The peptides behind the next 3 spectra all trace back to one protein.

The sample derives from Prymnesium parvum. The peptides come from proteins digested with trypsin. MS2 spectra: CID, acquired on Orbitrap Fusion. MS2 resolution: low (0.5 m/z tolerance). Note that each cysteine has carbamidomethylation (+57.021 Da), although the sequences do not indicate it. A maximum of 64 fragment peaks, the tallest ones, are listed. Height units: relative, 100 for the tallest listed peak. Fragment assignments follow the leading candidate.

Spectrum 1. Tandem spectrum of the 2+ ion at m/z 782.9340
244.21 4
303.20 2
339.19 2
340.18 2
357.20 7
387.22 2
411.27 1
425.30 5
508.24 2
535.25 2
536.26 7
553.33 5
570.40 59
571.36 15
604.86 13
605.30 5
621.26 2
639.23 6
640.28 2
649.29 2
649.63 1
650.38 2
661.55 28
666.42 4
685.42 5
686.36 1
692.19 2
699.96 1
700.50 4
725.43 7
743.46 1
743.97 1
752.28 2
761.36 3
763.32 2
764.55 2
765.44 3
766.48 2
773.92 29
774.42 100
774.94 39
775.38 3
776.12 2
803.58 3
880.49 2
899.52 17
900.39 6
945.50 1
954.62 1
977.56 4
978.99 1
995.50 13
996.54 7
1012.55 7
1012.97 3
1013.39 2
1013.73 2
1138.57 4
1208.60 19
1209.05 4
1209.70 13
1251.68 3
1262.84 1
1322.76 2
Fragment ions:
| m/z | ion |
|---|---|
| 303.20 | y2 +KR |
| 570.40 | y5 +PAV |
| 685.42 | y6 +D |
| 899.52 | y8 +DV |
| 1012.55 | y9 +I |
| 1208.60 | y11 +PV |
| 604.86 | y11 2+ |
| 661.55 | y12 2+ +L |
| 244.21 | b2 +QD |
| 357.20 | b3 +L |
| 666.42 | b6 +PVI |
| 880.49 | b8 +DV |
| 995.50 | b9 +D |
| 339.19 | b3-H2O |
| 340.18 | b3-NH3 |
| 536.26 | b5-NH3 |
| 764.55 | b7-NH3 |
| 977.56 | b9-H2O |
| 774.42 | precursor-H2O 2+ |
| 571.36 | y5 iso1 |
| 686.36 | y6 iso1 |
| 900.39 | y8 iso1 |
| 996.54 | b9 iso1 |
Ranked matches: {"QDLPVIDVDPAVKR": "near certain"}

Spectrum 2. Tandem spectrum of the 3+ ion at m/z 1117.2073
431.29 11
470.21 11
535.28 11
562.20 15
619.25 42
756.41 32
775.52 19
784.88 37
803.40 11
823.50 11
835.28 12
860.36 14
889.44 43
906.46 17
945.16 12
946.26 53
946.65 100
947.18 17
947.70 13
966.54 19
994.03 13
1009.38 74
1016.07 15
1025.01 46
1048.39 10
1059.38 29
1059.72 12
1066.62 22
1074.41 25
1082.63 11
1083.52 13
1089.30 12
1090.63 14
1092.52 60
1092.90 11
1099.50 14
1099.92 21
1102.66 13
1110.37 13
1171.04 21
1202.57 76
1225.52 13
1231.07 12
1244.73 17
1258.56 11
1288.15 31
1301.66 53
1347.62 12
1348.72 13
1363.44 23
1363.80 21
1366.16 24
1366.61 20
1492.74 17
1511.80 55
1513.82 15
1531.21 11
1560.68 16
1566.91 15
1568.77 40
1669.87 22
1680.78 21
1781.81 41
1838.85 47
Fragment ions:
| m/z | ion |
|---|---|
| 431.29 | y5 |
| 562.20 | y6 +M |
| 775.52 | y9 +GVG |
| 889.44 | y10 +N |
| 946.65 | y11 +G |
| 1244.73 | y14 +QGI |
| 1301.66 | y15 +G |
| 1511.80 | y17 +PL |
| 756.41 | y17 2+ |
| 1568.77 | y18 +G |
| 784.88 | y18 2+ |
| 1669.87 | y19 +T |
| 835.28 | y19 2+ |
| 994.03 | y22 2+ +EST |
| 1171.04 | y26 2+ |
| 1083.52 | y34 3+ |
| 823.50 | b8 |
| 1009.38 | b9 +W |
| 1110.37 | b10 +T |
| 1492.74 | b14 |
| 1680.78 | b16 +ST |
| 1781.81 | b17 +T |
| 1838.85 | b18 +G |
| 1025.01 | b20 2+ +PL |
| 1202.57 | b24 2+ |
| 1231.07 | b25 2+ +G |
| 1288.15 | b26 2+ +N |
| 1531.21 | b32 2+ |
| 1566.91 | b33 2+ +A |
| 1099.50 | y13-NH3 |
| 1092.52 | b10-H2O |
| 1016.07 | b20-H2O 2+ |
| 619.25 | b6 or y7 |
| 1366.16 | y29 2+ or b28 2+ |
Ranked matches: {"TPGHPEFGWTPGVESTTGPLGQGIGNGVGMAAAAK": "near certain"}

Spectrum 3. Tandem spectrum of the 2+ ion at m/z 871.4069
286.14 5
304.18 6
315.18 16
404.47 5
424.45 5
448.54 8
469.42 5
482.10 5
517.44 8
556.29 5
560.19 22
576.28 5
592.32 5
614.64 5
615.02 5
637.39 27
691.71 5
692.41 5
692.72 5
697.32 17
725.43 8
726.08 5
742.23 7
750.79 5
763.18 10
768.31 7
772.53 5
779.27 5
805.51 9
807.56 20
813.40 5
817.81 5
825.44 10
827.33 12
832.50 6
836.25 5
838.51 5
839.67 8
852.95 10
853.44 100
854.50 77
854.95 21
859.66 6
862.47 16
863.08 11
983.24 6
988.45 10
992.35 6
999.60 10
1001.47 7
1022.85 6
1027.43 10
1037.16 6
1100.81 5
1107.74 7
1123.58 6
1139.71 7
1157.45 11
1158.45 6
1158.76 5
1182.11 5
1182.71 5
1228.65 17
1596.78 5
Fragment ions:
| m/z | ion |
|---|---|
| 560.19 | y6 |
| 697.32 | y7 +H |
| 768.31 | y8 +A |
| 999.60 | y10 +CA |
| 1157.45 | y12 +GT |
| 1228.65 | y13 +A |
| 615.02 | y13 2+ |
| 1182.71 | b12 |
| 725.43 | b8-H2O |
| 1027.43 | b11-H2O |
| 862.47 | precursor-H2O 2+ |
| 1158.45 | y12 iso1 |
Ranked matches: {"GIDEVAGTCAAHGEAGVK": "near certain"}

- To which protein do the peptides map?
  Transketolase (AB1Y20_001619, A0AB34K965).

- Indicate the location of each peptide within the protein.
  TPGHPEFGWTPGVESTTGPLGQGIGNGVGMAAAAK (143-177), GIDEVAGTCAAHGEAGVK (295-312), QDLPVIDVDPAVKR (561-574).

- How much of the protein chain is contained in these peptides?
  That is 67 of 697 residues, so 10%.